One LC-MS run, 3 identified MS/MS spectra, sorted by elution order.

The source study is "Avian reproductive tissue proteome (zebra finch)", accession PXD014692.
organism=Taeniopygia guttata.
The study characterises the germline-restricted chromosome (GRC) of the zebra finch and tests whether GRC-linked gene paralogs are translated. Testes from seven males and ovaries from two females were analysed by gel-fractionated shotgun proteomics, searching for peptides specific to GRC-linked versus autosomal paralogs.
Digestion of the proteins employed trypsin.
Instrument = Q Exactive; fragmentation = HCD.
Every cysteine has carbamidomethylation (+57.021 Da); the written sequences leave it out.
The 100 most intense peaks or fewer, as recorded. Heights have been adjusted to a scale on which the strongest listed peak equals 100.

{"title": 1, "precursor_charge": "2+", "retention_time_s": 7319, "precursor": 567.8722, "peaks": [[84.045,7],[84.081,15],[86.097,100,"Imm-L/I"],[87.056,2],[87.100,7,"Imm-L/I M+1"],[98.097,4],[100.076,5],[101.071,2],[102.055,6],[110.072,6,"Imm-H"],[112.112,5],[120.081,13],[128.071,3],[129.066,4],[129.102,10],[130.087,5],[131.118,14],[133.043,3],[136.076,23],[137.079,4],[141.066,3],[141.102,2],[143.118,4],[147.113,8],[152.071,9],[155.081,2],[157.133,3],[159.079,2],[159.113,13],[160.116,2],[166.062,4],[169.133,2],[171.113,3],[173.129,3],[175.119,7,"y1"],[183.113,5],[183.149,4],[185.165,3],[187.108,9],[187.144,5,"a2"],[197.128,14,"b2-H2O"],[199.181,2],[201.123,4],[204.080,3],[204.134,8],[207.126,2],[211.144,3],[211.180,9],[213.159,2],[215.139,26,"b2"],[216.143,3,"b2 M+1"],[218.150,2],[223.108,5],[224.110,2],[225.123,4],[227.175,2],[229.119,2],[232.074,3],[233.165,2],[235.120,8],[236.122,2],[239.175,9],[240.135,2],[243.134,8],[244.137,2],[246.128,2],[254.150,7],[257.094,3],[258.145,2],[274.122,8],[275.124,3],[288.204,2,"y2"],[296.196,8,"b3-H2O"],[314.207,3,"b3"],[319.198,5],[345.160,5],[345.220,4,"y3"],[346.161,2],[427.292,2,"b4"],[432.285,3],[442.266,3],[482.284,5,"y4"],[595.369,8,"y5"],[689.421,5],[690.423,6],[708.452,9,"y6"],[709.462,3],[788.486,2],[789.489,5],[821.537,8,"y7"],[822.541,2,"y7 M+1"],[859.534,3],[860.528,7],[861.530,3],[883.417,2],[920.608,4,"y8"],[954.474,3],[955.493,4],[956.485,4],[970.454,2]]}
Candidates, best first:
  LTVLLLHGIR (99%)
Calculated mass: 1133.7285 Da | Matched intensity: 37% | Backbone bonds with an ion: 8 of 9 | Protein's organism: Taeniopygia guttata | Observed mass: 1133.730 Da

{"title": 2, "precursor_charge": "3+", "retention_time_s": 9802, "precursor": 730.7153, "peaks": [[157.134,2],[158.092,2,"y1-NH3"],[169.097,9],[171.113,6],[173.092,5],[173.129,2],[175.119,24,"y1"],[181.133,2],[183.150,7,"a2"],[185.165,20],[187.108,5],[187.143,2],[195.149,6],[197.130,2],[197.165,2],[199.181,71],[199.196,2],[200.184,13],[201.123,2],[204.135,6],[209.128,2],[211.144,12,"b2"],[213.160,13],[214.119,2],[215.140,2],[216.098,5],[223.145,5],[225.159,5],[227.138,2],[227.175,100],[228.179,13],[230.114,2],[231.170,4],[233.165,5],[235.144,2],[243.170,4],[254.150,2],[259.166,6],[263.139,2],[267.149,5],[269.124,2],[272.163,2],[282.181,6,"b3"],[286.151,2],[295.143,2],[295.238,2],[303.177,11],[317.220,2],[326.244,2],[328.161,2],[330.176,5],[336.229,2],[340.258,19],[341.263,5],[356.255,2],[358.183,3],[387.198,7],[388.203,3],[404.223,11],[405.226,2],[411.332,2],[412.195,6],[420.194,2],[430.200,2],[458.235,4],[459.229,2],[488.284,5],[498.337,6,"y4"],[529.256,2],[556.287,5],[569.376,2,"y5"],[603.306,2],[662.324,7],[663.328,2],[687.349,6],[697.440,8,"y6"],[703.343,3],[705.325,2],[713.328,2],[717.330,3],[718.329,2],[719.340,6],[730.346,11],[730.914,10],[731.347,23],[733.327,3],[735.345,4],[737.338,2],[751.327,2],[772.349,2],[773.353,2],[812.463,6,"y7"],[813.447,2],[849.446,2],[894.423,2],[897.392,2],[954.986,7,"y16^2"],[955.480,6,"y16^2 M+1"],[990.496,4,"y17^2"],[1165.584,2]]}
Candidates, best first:
  LPAPDEREEDLLDQAPLLR (90%)
Calculated mass: 2189.1328 Da | Matched intensity: 14% | Backbone bonds with an ion: 7 of 18 | Protein's organism: Taeniopygia guttata | Observed mass: 2189.124 Da

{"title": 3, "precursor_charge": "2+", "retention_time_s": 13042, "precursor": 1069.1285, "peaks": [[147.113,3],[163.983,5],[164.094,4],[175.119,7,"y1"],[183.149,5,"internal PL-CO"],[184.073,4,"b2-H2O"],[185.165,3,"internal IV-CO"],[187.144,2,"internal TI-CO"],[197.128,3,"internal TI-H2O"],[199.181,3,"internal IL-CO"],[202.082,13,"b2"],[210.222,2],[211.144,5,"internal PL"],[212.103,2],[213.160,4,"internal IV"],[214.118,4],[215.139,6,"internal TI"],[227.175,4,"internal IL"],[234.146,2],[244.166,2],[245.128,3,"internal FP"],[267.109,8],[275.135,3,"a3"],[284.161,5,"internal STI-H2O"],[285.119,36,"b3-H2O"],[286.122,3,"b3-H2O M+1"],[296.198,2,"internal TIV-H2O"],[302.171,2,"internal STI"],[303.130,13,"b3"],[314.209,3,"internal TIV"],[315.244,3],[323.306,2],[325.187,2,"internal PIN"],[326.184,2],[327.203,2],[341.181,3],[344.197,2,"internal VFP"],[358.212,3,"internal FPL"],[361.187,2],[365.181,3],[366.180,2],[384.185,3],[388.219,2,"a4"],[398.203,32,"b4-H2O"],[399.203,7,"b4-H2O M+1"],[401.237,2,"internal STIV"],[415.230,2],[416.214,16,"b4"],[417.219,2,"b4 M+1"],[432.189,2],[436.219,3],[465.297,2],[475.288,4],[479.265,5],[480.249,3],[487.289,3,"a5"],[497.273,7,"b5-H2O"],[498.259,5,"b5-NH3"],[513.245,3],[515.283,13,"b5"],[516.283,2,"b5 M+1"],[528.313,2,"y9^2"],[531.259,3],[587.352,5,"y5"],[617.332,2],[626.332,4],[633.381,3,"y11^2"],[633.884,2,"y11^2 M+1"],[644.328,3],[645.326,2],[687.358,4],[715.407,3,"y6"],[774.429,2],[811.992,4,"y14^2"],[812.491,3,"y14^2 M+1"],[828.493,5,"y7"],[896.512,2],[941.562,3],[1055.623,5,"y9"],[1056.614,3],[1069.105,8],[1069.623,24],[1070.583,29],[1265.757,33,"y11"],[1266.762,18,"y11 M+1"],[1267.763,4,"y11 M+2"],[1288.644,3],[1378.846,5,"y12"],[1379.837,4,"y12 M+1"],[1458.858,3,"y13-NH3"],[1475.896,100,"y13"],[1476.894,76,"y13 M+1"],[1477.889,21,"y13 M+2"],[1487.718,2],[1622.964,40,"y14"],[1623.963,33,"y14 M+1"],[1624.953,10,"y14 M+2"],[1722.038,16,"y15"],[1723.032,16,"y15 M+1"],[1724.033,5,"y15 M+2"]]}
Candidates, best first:
  NSTIVFPLPINILQGLLER (99%)
Calculated mass: 2136.2307 Da | Matched intensity: 79% | Backbone bonds with an ion: 12 of 18 | Protein's organism: Taeniopygia guttata | Observed mass: 2136.242 Da